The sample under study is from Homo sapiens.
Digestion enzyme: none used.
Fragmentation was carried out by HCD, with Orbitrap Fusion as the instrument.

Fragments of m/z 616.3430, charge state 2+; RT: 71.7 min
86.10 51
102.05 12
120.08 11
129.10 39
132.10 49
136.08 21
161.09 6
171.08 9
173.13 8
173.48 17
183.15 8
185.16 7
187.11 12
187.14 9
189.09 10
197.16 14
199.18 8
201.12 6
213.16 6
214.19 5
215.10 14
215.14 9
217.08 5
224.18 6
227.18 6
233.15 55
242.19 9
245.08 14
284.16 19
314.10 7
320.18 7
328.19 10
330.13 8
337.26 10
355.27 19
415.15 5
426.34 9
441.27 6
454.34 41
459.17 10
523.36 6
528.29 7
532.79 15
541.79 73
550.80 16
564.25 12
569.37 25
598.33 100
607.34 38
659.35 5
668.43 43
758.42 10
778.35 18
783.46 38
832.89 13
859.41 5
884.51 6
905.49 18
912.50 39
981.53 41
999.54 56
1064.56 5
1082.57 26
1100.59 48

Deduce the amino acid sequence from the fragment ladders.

Converting the precursor at m/z 616.3430 (2+) to neutral mass gives 1230.671 Da.

y-ion ladder, read starting at the C-terminus, from H2O plus a proton (19.018):
y1 132.10: +113.08 = L/I
y2 233.15: +101.05 = T
y3 320.18: +87.03 = S
y5 564.25: +244.07 = maybe D + E, or M(+15.99) + P; order not shown
y7 778.35: +214.10 = maybe D + V; order not shown
Delta mass, final y ion to intact peptide (MH+): 453.33 = a gap that this step does not resolve

Reading the b ions from the N-terminus, with a proton (1.007) as the start:
b2 242.19: +241.18 = maybe K + L/I; order not shown
b3 355.27: +113.08 = L/I
b4 454.34: +99.07 = V
b5 569.37: +115.03 = D
b6 668.43: +99.06 = V
b7 783.46: +115.03 = D
b8 912.50: +129.04 = E
b9 999.54: +87.04 = S
b10 1100.59: +101.05 = T
Spacing between the final b ion and MH+ minus water: 113.08 = L/I

Partial sequence: {241.18}LVDVDESTL. I and L are not distinguished.

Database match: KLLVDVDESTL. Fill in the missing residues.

241.18: KL, 241.179 by calculation
Total: 1230.671 Da calculated, 1230.671 Da from the precursor.

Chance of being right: 0.99
What each peak is: 132.10 y1 | 233.15 y2 | 320.18 y3 | 564.25 y5 | 778.35 y7 | 242.19 b2 | 355.27 b3 | 454.34 b4 | 569.37 b5 | 668.43 b6 | 783.46 b7 | 912.50 b8 | 999.54 b9 | 1100.59 b10 | 550.80 b10++ | 215.14 y2-H2O | 859.41 y8-H2O | 224.18 b2-H2O | 337.26 b3-H2O | 981.53 b9-H2O | 1082.57 b10-H2O | 541.79 b10-H2O++ | 214.19 a2 | 426.34 a4 | 884.51 a8 | 607.34 precursor-H2O++ | 161.09 int ST-CO | 171.08 int ST-H2O | 185.16 int LV-CO | 187.11 int VD-CO | 189.09 int ST | 199.18 int LL-CO | 213.16 int LV | 215.10 int VD | 217.08 int ES | 227.18 int LL | 245.08 int DE | 328.19 int LVD | 330.13 int DVD | 441.27 int LLVD | 459.17 int DVDE | 86.10 imm. L/I | 102.05 imm. E